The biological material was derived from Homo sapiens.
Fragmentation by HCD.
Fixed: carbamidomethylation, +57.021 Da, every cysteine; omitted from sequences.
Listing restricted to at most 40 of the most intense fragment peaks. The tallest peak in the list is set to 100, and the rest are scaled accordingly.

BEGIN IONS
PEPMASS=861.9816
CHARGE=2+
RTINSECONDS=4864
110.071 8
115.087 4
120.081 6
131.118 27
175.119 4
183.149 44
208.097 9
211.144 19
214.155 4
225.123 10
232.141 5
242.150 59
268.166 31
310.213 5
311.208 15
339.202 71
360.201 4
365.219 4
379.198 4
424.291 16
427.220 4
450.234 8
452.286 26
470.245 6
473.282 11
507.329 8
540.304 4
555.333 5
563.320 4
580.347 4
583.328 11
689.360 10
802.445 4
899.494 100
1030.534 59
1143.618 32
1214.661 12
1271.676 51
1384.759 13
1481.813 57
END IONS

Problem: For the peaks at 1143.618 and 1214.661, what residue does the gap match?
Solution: The distance between the peaks is 71.043, which fits the residue mass of alanine (A), 71.037.

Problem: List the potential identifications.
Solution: IQPLGAIMPISELQGR [99%]

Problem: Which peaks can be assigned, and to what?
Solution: y8 899.494; b3 339.202; y9 1030.534; b2 242.150; y14 1481.813; y12 1271.676; int(PL-CO) 183.149; y10 1143.618; int(PLG) 268.166; b4 452.286; int(PL) 211.144; a4 424.291; a3 311.208; y13 1384.759; y11 1214.661; int(PLGAIM) 583.328; y4 473.282; y6 689.360; b2-NH3 225.123; y2 232.141; y1 175.119; b6-NH3 563.320; int(PISE) 427.220; y7 802.445; y3 360.201; int(PISEL) 540.304; b6 580.347; a2 214.155